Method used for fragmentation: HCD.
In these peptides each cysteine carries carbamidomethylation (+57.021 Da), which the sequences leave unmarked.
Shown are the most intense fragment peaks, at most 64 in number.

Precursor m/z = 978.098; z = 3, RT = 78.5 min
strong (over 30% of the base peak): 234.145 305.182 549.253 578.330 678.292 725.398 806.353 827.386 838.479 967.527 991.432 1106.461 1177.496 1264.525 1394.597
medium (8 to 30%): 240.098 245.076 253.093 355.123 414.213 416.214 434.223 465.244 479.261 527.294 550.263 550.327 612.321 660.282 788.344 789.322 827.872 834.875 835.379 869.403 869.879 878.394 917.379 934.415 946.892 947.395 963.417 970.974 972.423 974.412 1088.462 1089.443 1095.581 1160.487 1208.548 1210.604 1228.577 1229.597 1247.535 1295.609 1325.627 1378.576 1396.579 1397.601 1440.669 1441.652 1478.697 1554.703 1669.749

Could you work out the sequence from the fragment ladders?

In neutral form, the 3+ precursor at m/z 978.098 has a mass of 2931.272 Da.

y ions, from the C-terminus, starting at water plus a proton (19.018):
y2 234.145: +215.127 = a gap consistent with K + S
y3 305.182: +71.037 = A
y4 434.223: +129.041 = E
y5 549.253: +115.030 = D
y6 678.292: +129.039 = E
y7 806.353: +128.061 = Q
y8 934.415: +128.062 = Q
y9 991.432: +57.017 = G
y10 1106.461: +115.029 = D
y11 1177.496: +71.035 = A
y12 1264.525: +87.029 = S
y13 1378.576: +114.051 = N
Remainder from the last y ion to MH+: 1553.70 = unidentified residues

b series, read from the N-terminus, starting from a proton (1.007):
b? 479.261: +478.254 = unidentified residues
b? 578.330: +99.069 = V
b? 725.398: +147.068 = F
b? 838.479: +113.081 = L/I
b? 967.527: +129.048 = E
b? 1095.581: +128.054 = Q
b? 1210.604: +115.023 = D
b? 1325.627: +115.023 = D
b? 1440.669: +115.042 = D
b? 1554.703: +114.034 = N

The steps fix {478.254}VFLEQDDDNNSADGQQEDEA{215.127}, where a mass stands for residues that they leave open. L stands for leucine or isoleucine, which have the same mass.

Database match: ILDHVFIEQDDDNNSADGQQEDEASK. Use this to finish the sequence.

ILDH accounts for the 478.254 gap (calc. 478.254).
SK accounts for the 215.127 gap (calc. 215.127).
Its calculated mass is 2931.264 Da, and the precursor gives 2931.272.

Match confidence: 99%
Assignments: {"y2": 234.145, "int(ED)": 245.076, "int(DH)": 253.093, "y3": 305.182, "y4-H2O": 416.214, "y4": 434.223, "int(LDHV)": 465.244, "b4": 479.261, "y5": 549.253, "b5": 578.330, "y6-H2O": 660.282, "y6": 678.292, "b6": 725.398, "y7-H2O": 788.344, "y7-NH3": 789.322, "y7": 806.353, "b14^2": 834.875, "b14^2 isotope": 835.379, "b7": 838.479, "b15-NH3^2": 869.879, "b15^2": 878.394, "y8-NH3": 917.379, "y8": 934.415, "b8": 967.527, "precursor-NH3^3": 972.423, "y9-NH3": 974.412, "y9": 991.432, "y10-NH3": 1089.443, "b9": 1095.581, "y10": 1106.461, "y11": 1177.496, "b10": 1210.604, "y12": 1264.525, "b11": 1325.627, "y13": 1378.576, "b12": 1440.669, "b13": 1554.703}